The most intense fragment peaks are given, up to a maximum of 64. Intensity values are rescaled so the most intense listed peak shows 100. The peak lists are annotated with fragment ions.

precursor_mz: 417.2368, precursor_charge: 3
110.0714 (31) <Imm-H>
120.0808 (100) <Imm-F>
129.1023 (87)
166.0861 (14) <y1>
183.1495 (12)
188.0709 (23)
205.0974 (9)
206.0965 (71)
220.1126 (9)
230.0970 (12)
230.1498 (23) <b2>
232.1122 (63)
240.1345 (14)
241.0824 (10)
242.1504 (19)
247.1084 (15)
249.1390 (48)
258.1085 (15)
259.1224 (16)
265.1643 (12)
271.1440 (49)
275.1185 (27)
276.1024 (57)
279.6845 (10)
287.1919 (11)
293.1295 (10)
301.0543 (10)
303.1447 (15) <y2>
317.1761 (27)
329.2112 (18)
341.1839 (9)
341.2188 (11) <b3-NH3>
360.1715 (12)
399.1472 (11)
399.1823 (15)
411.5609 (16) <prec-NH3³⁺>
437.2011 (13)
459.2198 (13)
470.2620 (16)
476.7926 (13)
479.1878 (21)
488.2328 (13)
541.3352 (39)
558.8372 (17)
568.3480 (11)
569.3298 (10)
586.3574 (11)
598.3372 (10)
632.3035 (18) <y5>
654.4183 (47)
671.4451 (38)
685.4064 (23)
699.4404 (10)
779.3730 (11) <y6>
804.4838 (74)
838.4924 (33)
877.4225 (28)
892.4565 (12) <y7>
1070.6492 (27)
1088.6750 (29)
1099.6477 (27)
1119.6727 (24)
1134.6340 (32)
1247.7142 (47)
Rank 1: KTKLFSLEHF
P(correct): 99%
Modified residues: none; Elemental formula: C60H92N14O15; Monoisotopic mass: 1248.6867 Da; Backbone bonds with an ion: 6 of 9; From protein: Interferon regulatory factor 5 (IRF5, Q13568); Location: 366-375; Measured neutral mass: 1248.689 Da; Order not shown by the fragments: K1-T2, S6-E8

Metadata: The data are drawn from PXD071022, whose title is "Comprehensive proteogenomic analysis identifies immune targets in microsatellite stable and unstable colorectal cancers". Sampled organism(s): Homo sapiens. The sample: material: primary tumor tissue (colon); clinical group: colorectal adenocarcinoma; extract: HLA class I peptides (W6/32 immunoprecipitation). The samples were not digested with a protease. Mass spectrometer used: Orbitrap Ascend.